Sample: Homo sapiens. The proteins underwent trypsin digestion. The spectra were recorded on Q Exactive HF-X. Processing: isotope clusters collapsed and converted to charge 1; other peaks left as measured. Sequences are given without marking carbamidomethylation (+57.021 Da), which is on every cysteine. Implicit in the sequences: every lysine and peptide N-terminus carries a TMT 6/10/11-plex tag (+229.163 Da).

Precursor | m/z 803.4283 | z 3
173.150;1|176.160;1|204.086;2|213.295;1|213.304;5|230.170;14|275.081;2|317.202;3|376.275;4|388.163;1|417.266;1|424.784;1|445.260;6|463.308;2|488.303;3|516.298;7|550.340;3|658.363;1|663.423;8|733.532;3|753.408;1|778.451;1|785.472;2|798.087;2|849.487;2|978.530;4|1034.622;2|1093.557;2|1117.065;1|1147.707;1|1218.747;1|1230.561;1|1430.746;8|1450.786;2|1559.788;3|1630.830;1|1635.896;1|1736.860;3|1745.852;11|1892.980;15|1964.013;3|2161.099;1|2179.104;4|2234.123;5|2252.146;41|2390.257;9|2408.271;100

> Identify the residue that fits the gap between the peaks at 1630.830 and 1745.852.
It works out to 115.022, which fits aspartate (D) (residue mass 115.027).

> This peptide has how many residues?
Peptide length = 16 residues.

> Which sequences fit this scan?
SQAPCANKDEADLSSK
Confidence: 99%
Alternatives: none

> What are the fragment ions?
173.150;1 ?|176.160;1 ?|204.086;2 ?|213.295;1 ?|213.304;5 ?|230.170;14 tag ion|275.081;2 ?|317.202;3 b1|376.275;4 y1|388.163;1 ?|417.266;1 a2|424.784;1 ?|445.260;6 b2|463.308;2 y2|488.303;3 a3|516.298;7 b3|550.340;3 y3|658.363;1 b8(2+)|663.423;8 y4|733.532;3 ?|753.408;1 ?|778.451;1 y5|785.472;2 ?|798.087;2 ?|849.487;2 y6|978.530;4 y7|1034.622;2 ?|1093.557;2 y8|1117.065;1 ?|1147.707;1 ?|1218.747;1 ?|1230.561;1 ?|1430.746;8 b9|1450.786;2 ?|1559.788;3 b10|1630.830;1 b11|1635.896;1 y11|1736.860;3 ?|1745.852;11 b12|1892.980;15 y13|1964.013;3 y14|2161.099;1 ?|2179.104;4 ?|2234.123;5 ?|2252.146;41 ?|2390.257;9 ?|2408.271;100 precursor

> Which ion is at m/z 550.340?
The m/z 550.340 peak is y3, meaning the last 3 residues (SSK), charge 1+.

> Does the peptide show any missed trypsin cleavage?
Total missed: 1 (after K8).

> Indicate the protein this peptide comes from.
Transmembrane protein 209 (TMEM209, Q96SK2), residues 297 to 312.

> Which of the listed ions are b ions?
b1, b2, b3, b8, b9, b10, b11 and b12.